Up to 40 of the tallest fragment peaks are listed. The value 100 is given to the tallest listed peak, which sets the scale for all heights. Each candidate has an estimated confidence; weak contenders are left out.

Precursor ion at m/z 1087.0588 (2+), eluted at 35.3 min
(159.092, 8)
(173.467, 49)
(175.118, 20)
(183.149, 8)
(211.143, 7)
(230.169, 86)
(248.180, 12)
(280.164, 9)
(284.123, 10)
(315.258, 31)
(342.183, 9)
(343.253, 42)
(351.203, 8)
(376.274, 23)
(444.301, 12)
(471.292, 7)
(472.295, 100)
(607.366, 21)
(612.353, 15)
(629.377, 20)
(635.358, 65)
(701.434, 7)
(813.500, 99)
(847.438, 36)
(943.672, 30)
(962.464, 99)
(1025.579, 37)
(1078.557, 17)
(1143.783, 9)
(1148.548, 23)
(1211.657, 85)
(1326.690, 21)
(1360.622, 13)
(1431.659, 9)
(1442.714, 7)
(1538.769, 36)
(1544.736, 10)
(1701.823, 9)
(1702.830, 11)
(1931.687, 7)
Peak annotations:
* 159.092 = Imm-W
* 175.118 = y1
* 183.149 = LP-28 internal
* 211.143 = LP internal
* 230.169 = whole tag
* 284.123 = PDA internal
* 315.258 = a1
* 342.183 = LPM internal
* 343.253 = b1
* 444.301 = a2
* 472.295 = b2
* 607.366 = a3
* 612.353 = y5-17
* 629.377 = y5
* 635.358 = b3
* 813.500 = y7
* 847.438 = b5
* 962.464 = b6
* 1025.579 = y9
* 1078.557 = precursor-17(2+)
* 1148.548 = b7
* 1211.657 = y10
* 1326.690 = y11
* 1360.622 = b9
* 1431.659 = b10
* 1538.769 = y13
* 1544.736 = b11
* 1701.823 = y14
* 1702.830 = y14 iso1
Candidate sequences:
* (+229.16)-IEYPDDWPDALPMLIR, 99%
Modifications: a TMT 6/10/11-plex tag on the N-terminus | Theoretical neutral mass: 2172.1128 Da | Precursor mass error: -4.5 ppm | Explained intensity: 85% | Backbone bonds with an ion: 10 of 15 | Protein: Importin N-terminal domain-containing protein (CTHT_0058700, G0SCX4) | Measured neutral mass: 2172.103 Da | Stretches of unproven order: P4-D5, P8-D9, P12-I15

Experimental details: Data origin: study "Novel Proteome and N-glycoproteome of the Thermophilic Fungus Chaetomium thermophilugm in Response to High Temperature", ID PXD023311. Origin (species): Thermochaetoides thermophila. Sample details: strain: CGMCC 3.17990; material: mycelium; medium: CCM medium; time: 3 days growth; temperature: 30, 50 and 55 °C mixed in one TMT set; fraction: 1. Digested with trypsin. The mass spectrometer used was Q Exactive Plus, with HCD as the fragmentation method.